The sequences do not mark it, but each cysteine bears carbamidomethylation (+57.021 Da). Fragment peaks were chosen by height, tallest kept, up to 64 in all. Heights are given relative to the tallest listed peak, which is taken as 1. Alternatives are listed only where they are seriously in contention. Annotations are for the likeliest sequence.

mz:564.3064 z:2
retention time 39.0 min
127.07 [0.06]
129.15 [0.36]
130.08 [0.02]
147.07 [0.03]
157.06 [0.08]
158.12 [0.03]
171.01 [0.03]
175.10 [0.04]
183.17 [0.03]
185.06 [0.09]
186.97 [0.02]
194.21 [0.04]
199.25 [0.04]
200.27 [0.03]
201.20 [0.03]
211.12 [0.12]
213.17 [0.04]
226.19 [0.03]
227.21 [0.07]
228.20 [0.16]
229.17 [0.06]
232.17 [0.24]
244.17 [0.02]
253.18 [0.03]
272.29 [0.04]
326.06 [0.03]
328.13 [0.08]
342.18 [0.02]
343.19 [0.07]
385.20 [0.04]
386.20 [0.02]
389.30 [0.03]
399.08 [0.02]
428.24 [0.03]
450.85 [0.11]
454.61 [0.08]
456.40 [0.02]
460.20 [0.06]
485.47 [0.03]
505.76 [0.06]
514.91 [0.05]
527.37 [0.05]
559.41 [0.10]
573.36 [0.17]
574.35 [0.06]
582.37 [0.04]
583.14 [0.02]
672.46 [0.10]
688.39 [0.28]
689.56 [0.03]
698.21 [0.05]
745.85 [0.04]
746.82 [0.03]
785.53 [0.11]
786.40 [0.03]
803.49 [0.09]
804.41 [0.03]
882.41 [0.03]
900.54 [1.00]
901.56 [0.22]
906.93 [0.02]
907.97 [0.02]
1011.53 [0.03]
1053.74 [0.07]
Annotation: 175.10 is y1, 211.12 is b2-NH3, 228.20 is b2, 389.30 is y3, 450.85 is y8^2+, 514.91 is y9^2+, 559.41 is y5, 688.39 is y6, 689.56 is y6 iso1, 785.53 is y7-H2O, 803.49 is y7, 804.41 is y7 iso1, 900.54 is y8, 901.56 is y8 iso1, 1011.53 is y9-NH3
Proposed peptides: {"VQPDEGITLR": "confident"}
Mods: none | Calculated monoisotopic mass: 1126.5982 Da | Backbone bonds with an ion: 7 of 9 | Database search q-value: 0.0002 | From protein: Glucose-6-phosphate 1-dehydrogenase (zwf, I7G198) | Residues: 406-415 | Precursor neutral mass: 1126.598 Da | Order taken from the database: G6-I7, T8-L9

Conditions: Derived from Mycolicibacterium smegmatis. Sample conditions: material: whole cells; medium: Middlebrook 7H9; time: mid-exponential phase (OD600 0.8); genotype: wild type. Proteins were proteolysed with trypsin. Instrument for these spectra: Orbitrap Fusion. MS2 resolution: low (0.5 m/z tolerance).